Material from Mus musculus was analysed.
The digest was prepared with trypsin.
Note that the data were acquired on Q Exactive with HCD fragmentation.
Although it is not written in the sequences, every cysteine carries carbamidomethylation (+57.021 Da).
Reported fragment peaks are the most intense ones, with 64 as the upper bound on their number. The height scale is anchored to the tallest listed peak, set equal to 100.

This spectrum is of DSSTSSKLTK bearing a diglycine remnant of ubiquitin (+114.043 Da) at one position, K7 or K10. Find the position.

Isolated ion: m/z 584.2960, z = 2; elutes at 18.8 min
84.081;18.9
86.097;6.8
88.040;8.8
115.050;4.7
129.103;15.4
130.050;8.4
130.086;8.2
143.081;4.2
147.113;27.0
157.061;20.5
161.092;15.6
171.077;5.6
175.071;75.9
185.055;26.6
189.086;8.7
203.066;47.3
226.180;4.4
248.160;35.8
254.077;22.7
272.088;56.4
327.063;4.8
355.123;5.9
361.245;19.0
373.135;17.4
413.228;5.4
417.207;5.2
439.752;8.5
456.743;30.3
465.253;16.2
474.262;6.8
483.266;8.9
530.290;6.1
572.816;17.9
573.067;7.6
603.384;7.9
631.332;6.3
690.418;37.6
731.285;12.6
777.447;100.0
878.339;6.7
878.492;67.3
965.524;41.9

The site that agrees with y1 at 147.113, y2 at 248.160 and y3 at 361.245 is K7 and not K10. It sits on K7: DSSTSSK[GG]LTK.

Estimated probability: 0.99
Assigned peaks: 147.113 y1; 248.160 y2; 361.245 y3; 603.384 y4; 690.418 y5; 777.447 y6; 878.492 y7; 439.752 y7++; 965.524 y8; 483.266 y8++; 203.066 b2; 129.103 y1-H2O; 130.086 y1-NH3; 474.262 y8-H2O++; 185.055 b2-H2O; 272.088 b3-H2O; 373.135 b4-H2O; 88.040 a1; 175.071 a2; 161.092 int ST-CO; 171.077 int ST-H2O; 189.086 int ST; 417.207 int SSK[GG]; 530.290 int SSK[GG]L; 84.081 imm. K-NH3; 86.097 imm. L/I